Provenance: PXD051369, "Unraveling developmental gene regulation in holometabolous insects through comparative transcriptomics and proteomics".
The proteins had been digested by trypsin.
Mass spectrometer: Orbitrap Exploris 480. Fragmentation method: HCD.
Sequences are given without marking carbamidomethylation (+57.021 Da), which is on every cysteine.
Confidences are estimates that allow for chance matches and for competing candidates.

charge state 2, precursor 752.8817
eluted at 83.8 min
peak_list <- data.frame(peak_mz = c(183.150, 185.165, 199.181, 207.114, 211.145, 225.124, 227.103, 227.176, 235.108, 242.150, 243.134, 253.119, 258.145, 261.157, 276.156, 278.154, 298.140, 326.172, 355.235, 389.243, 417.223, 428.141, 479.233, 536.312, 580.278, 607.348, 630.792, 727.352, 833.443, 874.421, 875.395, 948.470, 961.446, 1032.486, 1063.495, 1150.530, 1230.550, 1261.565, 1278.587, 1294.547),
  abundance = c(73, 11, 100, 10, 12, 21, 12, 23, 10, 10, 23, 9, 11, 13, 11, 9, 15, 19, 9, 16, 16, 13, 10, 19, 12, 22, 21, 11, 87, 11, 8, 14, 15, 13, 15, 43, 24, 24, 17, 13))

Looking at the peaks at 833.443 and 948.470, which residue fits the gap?
Gap 115.027: aspartate (D), residue mass 115.027.

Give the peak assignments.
{"a_2": 199.181, "int LE-H2O": 225.124, "int PE": 227.103, "b_2": 227.176, "int IQ": 242.150, "int LE": 243.134, "y_2-H2O": 258.145, "y_2": 276.156, "int PEA": 298.140, "b_3": 355.235, "y_3": 389.243, "y_7++": 417.223, "y_4": 536.312, "y_5": 607.348, "y_11-H2O++": 630.792, "y_7": 833.443, "y_8": 948.470, "y_9": 1063.495, "y_10": 1150.530, "y_11-NH3": 1261.565, "y_11": 1278.587}

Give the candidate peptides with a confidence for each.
{"LIQSDDPEAFLEK": "99%"}

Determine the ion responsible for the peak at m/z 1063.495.
The annotation at m/z 1063.495 is y_9, which stands for the last 9 residues (DDPEAFLEK), charge 1+.

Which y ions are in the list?
y2, y3, y4, y5, y7, y8, y9, y10 and y11.